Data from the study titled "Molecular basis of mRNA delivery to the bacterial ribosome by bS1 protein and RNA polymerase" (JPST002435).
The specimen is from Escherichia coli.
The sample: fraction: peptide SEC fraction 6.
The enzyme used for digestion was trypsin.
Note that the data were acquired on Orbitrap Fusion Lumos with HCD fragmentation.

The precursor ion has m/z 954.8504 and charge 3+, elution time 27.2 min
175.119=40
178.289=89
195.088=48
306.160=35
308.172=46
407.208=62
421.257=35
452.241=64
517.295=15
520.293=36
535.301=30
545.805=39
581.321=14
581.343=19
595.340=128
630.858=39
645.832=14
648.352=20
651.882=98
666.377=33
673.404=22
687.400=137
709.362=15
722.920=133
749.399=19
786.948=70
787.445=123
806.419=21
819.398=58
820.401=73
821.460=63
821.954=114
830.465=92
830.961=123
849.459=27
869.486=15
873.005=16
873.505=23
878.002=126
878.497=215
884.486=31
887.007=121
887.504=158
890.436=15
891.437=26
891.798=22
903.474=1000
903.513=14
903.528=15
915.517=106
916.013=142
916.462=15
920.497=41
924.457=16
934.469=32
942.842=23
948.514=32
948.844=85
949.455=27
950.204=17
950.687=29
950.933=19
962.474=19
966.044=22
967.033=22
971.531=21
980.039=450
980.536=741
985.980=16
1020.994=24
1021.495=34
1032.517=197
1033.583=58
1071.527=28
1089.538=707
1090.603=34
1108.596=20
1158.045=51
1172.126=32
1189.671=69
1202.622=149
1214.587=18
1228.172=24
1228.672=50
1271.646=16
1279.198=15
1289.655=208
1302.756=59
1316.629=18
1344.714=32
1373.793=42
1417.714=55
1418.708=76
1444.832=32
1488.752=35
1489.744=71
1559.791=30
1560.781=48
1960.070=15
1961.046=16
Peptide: GHIINKGEAIGVIAAQSIGEPGTQLTMR isolated at M+1
How sure: 0.90
Elemental formula: C123H209N37O39S | Monoisotopic mass: 2860.5229 Da | Matched intensity: 86% | Neutral mass: 2861.529 Da (M+1 peak)
Assigned peaks: 175.119 y1; 306.160 y2; 407.208 y3; 520.293 y4; 648.352 y5; 749.399 y6; 806.419 y7; 903.474 y8; 452.241 y8++; 1032.517 y9; 1089.538 y10; 1202.622 y11; 1289.655 y12; 1417.714 y13; 709.362 y13++; 1488.752 y14; 1559.791 y15; 971.531 y19++; 195.088 b2; 308.172 b3; 421.257 b4; 535.301 b5; 849.459 b8; 920.497 b9; 1033.583 b10; 517.295 b10++; 1090.603 b11; 545.805 b11++; 1189.671 b12; 595.340 b12++; 1302.756 b13; 651.882 b13++; 1373.793 b14; 687.400 b14++; 1444.832 b15; 722.920 b15++; 786.948 b16++; 830.465 b17++; 887.007 b18++; 915.517 b19++; 980.039 b20++; 1228.172 b25++; 1071.527 y10-H2O; 1271.646 y12-H2O; 821.460 b17-H2O++; 821.954 b17-NH3++; 878.002 b18-H2O++; 878.497 b18-NH3++; 948.514 precursor-H2O+++; 948.844 precursor-NH3+++; 787.445 b16++ iso1; 830.961 b17++ iso1; 887.504 b18++ iso1; 916.013 b19++ iso1; 980.536 b20++ iso1; 1228.672 b25++ iso1; 1418.708 y13 iso1; 1489.744 y14 iso1; 1560.781 y15 iso1